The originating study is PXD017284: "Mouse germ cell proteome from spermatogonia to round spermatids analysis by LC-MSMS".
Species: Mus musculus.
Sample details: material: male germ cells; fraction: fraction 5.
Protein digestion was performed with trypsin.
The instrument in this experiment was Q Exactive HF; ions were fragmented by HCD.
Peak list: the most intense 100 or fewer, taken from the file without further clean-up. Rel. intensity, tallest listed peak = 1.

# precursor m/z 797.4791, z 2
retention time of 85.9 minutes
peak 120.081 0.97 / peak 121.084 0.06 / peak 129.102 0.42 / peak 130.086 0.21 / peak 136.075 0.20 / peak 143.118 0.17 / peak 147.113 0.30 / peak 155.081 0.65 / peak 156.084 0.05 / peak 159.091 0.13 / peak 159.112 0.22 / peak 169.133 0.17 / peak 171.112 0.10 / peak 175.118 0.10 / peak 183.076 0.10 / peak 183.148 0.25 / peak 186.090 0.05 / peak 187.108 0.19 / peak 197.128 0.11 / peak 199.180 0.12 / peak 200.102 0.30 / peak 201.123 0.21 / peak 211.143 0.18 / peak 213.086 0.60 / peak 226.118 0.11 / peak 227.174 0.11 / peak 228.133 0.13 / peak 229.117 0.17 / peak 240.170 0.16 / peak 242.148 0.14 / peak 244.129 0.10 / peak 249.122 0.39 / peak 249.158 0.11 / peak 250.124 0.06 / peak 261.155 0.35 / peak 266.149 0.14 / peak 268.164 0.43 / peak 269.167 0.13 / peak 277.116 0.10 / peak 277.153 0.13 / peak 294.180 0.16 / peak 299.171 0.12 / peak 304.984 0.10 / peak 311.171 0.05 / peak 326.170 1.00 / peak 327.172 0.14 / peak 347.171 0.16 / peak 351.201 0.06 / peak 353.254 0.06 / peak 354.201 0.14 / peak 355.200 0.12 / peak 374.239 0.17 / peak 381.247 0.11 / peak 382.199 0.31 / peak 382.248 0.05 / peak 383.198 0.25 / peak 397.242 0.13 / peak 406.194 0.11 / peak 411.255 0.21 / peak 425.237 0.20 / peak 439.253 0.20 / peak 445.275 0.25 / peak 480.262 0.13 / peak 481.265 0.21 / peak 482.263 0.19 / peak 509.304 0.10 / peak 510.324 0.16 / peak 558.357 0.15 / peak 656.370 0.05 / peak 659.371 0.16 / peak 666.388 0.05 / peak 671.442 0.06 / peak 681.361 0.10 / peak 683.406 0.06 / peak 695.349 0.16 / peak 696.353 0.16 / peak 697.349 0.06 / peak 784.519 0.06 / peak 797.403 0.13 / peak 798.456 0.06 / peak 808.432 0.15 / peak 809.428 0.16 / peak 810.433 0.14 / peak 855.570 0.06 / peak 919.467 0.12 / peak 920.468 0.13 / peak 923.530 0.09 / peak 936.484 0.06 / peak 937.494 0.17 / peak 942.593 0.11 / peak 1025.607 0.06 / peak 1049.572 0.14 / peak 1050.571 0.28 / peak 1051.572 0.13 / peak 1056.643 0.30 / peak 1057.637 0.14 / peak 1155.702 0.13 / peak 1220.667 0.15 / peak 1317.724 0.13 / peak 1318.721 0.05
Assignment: LPDLVNSAILLALNK - 99%
Chemical formula: C73H128N18O21
Monoisotopic mass: 1592.9501 Da
Mass error: -4.1 ppm
Intensity explained: 28%
Cleavages seen: 13 of 14
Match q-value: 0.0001
Protein: Nuclear pore complex protein Nup133 (Nup133, Q8R0G9)
Organism: Mus musculus
Observed mass: 1592.944 Da
Peak assignments: 129.102 y1-H2O, 130.086 y1-NH3, 147.113 y1, 183.148 a2, 211.143 b2, 244.129 y2-NH3, 261.155 y2, 299.171 ALN internal, 326.170 b3, 327.172 b3 M+1, 374.239 y3, 425.237 PDLV internal, 439.253 b4, 445.275 y4, 558.357 y5, 671.442 y6, 683.406 y13-H2O^2+, 784.519 y7, 855.570 y8, 942.593 y9, 1056.643 y10, 1057.637 y10 M+1, 1155.702 y11
Another precursor seems to contribute: FEPGILQLSQWFK, 2+, precursor 796.92. Ions: 277.116 b2, 294.180 y2, 480.262 y3, 695.349 y5, 808.432 y6, 936.484 y7, 1049.572 y8